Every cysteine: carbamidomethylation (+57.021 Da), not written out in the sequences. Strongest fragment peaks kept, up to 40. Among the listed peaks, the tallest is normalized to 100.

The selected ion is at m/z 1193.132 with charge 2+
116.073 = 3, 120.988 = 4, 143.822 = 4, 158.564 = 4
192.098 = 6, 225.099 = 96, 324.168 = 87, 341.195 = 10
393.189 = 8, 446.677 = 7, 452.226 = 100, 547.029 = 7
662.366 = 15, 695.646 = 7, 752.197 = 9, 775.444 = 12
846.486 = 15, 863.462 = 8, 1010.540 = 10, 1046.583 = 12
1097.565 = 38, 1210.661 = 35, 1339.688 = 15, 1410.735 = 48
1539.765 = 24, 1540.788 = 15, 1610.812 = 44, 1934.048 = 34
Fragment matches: 225.10 is b2, 324.17 is b3, 452.23 is b4, 662.37 is b6, 775.44 is b7, 846.49 is b8, 863.46 is y7, 1010.54 is y8, 1046.58 is b10, 1097.57 is y9, 1210.66 is y10, 1339.69 is y11, 1410.74 is y12, 1539.77 is y13, 1610.81 is y14, 1934.05 is y17
Putative peptide: SHVQPLLAEAEISFTLMLTER [0.99]
Matched intensity: 88%
Cleavages seen: 12 of 20
Order not fixed by the main ion series: S1-H2, P5-L6, T15-R21

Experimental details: organism=Homo sapiens. Peptides were generated by digestion with trypsin. Ions fragmented via HCD.